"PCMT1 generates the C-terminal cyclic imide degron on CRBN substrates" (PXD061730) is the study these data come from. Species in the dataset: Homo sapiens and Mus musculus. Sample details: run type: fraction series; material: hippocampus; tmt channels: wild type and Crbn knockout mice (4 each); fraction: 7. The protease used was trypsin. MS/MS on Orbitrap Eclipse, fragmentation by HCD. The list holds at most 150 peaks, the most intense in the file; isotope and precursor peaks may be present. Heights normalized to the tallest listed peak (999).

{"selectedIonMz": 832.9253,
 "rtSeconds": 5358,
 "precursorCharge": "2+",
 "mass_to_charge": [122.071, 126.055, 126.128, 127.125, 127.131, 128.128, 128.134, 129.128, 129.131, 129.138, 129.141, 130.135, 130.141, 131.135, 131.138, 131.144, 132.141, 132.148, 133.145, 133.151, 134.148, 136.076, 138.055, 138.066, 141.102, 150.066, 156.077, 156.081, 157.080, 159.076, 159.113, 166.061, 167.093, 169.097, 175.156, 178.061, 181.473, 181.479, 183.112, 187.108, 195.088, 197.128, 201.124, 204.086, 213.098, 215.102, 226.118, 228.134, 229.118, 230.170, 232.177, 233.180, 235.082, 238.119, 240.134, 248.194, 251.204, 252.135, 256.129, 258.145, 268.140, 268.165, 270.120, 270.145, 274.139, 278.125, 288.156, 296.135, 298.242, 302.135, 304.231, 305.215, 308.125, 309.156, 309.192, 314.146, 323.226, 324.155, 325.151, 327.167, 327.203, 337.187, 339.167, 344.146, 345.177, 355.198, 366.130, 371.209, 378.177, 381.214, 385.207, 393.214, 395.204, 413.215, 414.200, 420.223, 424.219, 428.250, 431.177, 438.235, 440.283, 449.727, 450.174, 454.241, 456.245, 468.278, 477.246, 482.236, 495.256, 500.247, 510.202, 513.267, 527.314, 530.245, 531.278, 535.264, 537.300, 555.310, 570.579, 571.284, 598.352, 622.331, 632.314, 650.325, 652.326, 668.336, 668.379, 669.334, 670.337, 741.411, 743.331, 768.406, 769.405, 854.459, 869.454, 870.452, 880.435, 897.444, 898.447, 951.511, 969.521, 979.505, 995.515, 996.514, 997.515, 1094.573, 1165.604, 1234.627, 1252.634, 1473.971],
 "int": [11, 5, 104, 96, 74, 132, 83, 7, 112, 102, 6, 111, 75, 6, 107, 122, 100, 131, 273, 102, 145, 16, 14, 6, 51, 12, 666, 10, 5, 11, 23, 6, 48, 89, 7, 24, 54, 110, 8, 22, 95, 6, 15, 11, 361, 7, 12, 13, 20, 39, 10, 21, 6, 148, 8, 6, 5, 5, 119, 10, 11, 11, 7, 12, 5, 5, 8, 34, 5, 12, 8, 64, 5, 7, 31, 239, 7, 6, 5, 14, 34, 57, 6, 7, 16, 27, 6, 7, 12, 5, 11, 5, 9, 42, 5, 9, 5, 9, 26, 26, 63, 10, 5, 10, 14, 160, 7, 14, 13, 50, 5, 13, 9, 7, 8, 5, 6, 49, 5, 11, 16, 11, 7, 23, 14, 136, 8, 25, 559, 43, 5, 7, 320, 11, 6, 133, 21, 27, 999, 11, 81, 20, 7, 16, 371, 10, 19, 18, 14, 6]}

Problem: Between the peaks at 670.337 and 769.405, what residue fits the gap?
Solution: Measured gap 99.068 versus residue mass 99.068: a match to valine (V).

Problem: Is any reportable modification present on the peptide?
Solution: Yes, specifically a TMTpro tag on the N-terminus.

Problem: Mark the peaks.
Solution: 126.128 -> reporter ion | 127.125 -> reporter ion | 127.131 -> reporter ion | 128.128 -> reporter ion | 128.134 -> reporter ion | 129.128 -> reporter ion | 129.131 -> reporter ion | 129.138 -> reporter ion | 129.141 -> reporter ion | 130.135 -> reporter ion | 130.141 -> reporter ion | 131.135 -> reporter ion | 131.138 -> reporter ion | 131.144 -> reporter ion | 132.141 -> reporter ion | 132.148 -> reporter ion | 133.145 -> reporter ion | 133.151 -> reporter ion | 134.148 -> reporter ion | 136.076 -> Y immonium | 138.066 -> y1-H2O+ | 141.102 -> PA-CO internal | 156.077 -> y1+ | 157.080 -> y1+ iso1 | 159.076 -> AS internal | 159.113 -> SV-CO internal | 169.097 -> PA internal | 183.112 -> VT-H2O internal | 187.108 -> SV internal | 195.088 -> y2-H2O+ | 197.128 -> VP internal | 201.124 -> VT internal | 213.098 -> y2+ | 215.102 -> DV internal | 229.118 -> VE internal | 238.119 -> PAS-H2O internal | 240.134 -> ASV-H2O internal | 256.129 -> PAS internal | 258.145 -> ASV internal | 268.165 -> VPA internal | 270.145 -> SVT-H2O internal | 288.156 -> SVT internal | 296.135 -> y3-H2O+ | 302.135 -> SDV internal | 305.215 -> cleaved tag | 314.146 -> y3+ | 344.146 -> DVE internal | 345.177 -> SVTG internal | 355.198 -> VPAS internal | 395.204 -> y4-H2O+ | 413.215 -> y4+ | 431.177 -> SDVE internal | 440.283 -> a1+ | 456.245 -> PASVT internal | 468.278 -> b1+ | 482.236 -> y5-H2O+ | 500.247 -> y5+ | 513.267 -> PASVTG internal | 527.314 -> a2+ | 537.300 -> b2-H2O+ | 555.310 -> b2+ | 571.284 -> y6+ | 650.325 -> y7-H2O+ | 652.326 -> b3-H2O+ | 668.336 -> y7+ | 669.334 -> y7+ iso1 | 670.337 -> b3+ | 741.411 -> a4+ | 769.405 -> b4+ | 870.452 -> a5+ | 880.435 -> b5-H2O+ | 898.447 -> b5+ | 969.521 -> a6+ | 979.505 -> b6-H2O+ | 995.515 -> y10+ | 997.515 -> b6+ | 1094.573 -> b7+ | 1165.604 -> b8+ | 1234.627 -> b9-H2O+ | 1252.634 -> b9+

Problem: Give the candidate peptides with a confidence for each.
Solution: (+304.21)-YSDVEVPASVTGH (high, 99%)

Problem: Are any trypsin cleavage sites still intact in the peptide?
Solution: Missed sites: 0.

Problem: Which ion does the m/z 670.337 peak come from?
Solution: At m/z 670.337 the ion is b3+, which denotes the first 3 residues (YSD), charge 1+.